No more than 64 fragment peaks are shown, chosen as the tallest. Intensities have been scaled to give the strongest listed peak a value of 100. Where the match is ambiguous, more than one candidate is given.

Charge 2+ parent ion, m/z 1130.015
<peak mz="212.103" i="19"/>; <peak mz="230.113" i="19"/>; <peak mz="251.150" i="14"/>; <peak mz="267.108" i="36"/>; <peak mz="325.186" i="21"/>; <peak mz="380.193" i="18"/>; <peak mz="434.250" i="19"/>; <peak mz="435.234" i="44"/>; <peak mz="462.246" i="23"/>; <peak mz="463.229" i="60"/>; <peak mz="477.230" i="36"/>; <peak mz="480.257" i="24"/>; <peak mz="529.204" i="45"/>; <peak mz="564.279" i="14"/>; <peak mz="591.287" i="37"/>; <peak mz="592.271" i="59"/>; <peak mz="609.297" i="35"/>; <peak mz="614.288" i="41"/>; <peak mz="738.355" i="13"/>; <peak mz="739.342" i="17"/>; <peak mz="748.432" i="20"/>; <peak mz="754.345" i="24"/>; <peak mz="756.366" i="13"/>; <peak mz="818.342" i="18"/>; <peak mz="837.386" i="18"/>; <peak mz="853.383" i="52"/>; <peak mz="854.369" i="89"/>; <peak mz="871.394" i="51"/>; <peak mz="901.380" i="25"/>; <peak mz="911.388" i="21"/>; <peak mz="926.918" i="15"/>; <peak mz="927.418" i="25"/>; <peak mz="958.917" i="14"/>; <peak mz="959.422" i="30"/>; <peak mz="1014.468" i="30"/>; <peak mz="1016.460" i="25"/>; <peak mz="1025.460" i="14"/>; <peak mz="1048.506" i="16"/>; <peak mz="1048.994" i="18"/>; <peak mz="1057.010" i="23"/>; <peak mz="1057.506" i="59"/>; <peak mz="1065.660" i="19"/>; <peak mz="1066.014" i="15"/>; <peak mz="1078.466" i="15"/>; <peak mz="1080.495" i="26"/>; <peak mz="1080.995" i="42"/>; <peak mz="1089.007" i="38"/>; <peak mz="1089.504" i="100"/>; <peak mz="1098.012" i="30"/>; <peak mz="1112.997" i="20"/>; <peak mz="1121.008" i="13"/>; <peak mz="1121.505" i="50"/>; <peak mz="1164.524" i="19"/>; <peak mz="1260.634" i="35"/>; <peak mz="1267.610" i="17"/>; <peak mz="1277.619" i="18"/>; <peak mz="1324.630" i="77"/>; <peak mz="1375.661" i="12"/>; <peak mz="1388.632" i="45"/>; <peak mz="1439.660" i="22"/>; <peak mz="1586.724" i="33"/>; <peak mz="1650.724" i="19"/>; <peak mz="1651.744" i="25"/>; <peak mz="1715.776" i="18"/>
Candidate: QTIHEFDGPGVIM(+15.99)GM(+15.99)HNTDK [0.99]
PTMs: oxidation on M13 and oxidation on M15; Molecular formula: C95H147N27O33S2; Explained intensity: 69%; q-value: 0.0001; Organism: Acetivibrio thermocellus
Ion assignments: 212.103 b(2)-H2O, 230.113 b(2), 251.150 internal IH, 267.108 internal HE, 325.186 b(3)-H2O, 380.193 internal IHE, 462.246 b(4)-H2O, 463.229 b(4)-NH3, 477.230 y(4), 480.257 b(4), 529.204 internal HEFD, 591.287 b(11)++, 592.271 b(5)-NH3, 609.297 b(5), 614.288 y(5), 738.355 b(6)-H2O, 739.342 b(6)-NH3, 754.345 y(7)-CH4SO, 756.366 b(6), 818.342 y(7), 853.383 b(7)-H2O, 854.369 b(7)-NH3, 871.394 b(7), 901.380 y(8)-CH4SO, 911.388 b(8)-NH3, 926.918 y(17)-CH4SO++, 927.418 y(17)-CH4SO++ 13C, 958.917 y(17)++, 959.422 y(17)++ 13C, 1014.468 y(9)-CH4SO, 1025.460 b(9), 1078.466 y(9), 1098.012 parent-CH4SO++, 1121.008 parent-H2O++, 1121.505 parent-NH3++, 1164.524 b(11)-NH3, 1267.610 y(12)-CH4SO, 1277.619 b(12)-NH3, 1324.630 y(13)-CH4SO, 1388.632 y(13), 1439.660 y(14)-CH4SO, 1586.724 y(15)-CH4SO, 1650.724 y(15), 1715.776 y(16)-CH4SO

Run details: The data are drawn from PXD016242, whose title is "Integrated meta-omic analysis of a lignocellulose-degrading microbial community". Sample details: organism: SEM1b microbial consortium (Ruminiclostridium thermocellum, Coprothermobacter proteolyticus, Methanothermobacter thermautotrophicus and others); material: cells from culture; medium: spruce cellulose medium; time: 23 h. Digest: trypsin. The mass spectrometer used was Q Exactive, with HCD as the fragmentation method.